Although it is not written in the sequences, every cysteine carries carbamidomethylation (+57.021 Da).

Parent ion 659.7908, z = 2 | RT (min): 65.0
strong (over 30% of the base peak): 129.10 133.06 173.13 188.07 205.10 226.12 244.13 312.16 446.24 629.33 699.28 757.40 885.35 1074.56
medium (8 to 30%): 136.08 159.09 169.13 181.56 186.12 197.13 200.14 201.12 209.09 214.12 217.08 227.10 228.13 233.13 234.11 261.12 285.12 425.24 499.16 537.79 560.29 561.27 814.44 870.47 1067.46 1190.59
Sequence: TVMDHDWLSTN
Confidence: very strong
PTMs: none; Chemical formula: C56H83N15O20S; Calculated mass: 1317.5660 Da; Explained intensity: 25%; Backbone bonds with an ion: 5 of 10; Protein: BAI1-associated protein 3 (BAIAP3, O94812); Termini: one end was not made by the enzyme
Annotation:
y1 133.06
y2 234.11
b2 201.12
b6 699.28
b7 885.35
y2-NH3 217.08
b9-H2O 1067.46
a2 173.13
int. MDHD 499.16
Imm-W 159.09

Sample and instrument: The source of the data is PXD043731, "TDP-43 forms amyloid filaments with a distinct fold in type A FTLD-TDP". Organism of origin: Homo sapiens. The digest was prepared with chymotrypsin. Note that the data were acquired on Orbitrap Eclipse with HCD fragmentation.